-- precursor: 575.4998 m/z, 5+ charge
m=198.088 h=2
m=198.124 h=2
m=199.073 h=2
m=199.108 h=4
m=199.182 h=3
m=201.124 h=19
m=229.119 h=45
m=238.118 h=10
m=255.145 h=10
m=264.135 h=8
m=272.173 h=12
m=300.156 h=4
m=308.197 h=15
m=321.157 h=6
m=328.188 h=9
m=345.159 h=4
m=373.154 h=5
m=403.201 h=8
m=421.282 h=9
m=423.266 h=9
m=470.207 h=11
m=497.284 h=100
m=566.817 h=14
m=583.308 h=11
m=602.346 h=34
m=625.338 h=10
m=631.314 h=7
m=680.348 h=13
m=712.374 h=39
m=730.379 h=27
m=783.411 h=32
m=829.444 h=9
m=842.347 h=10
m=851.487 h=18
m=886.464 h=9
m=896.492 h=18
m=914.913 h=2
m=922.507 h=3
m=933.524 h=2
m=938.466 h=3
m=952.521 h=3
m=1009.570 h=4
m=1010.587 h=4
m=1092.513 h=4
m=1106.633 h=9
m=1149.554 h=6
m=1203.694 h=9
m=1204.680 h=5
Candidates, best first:
#1 VEVPGTFVGPPSMPSGMPPLLASQPQPR, probability 99%
Modified residues: none
Chemical formula: C129H205N33O37S2
Matched intensity: 74%
Bonds covered: 15 of 27
Protein match: Sal-like protein 4 (Sall4, Q8BX22)
Position in protein: 847-874
Precursor neutral mass: 2872.463 Da
Order not fixed by the main ion series: V1-E2, P4-T6, P10-M17, P25-Q26, P27-R28
Explained peaks: y2 +PR (272.173), y4 +PQ (497.284), y5 +Q (625.338), y6 +S (712.374), y7 +A (783.411), y8 +L (896.492), y9 +L (1009.570), y10 +P (1106.633), y11 +P (1203.694), y11++ (602.346), b2 +VE (229.119), b3 +V (328.188), b6 +PGT (583.308), b7 +F (730.379), b8 +V (829.444), b9 +G (886.464), y2-NH3 (255.145), a2 (201.124), int. PPL (308.197), int. MPSG (373.154), int. PPLL (421.282), int. PSGMP (470.207)

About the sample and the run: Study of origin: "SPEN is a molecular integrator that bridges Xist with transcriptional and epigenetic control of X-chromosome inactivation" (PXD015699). Organism: Mus musculus. Sample conditions: material: nuclear extract; extract: GFP-trap immunoprecipitate. The protease used was trypsin. Spectra were acquired by HCD fragmentation; the instrument was Q Exactive HF-X.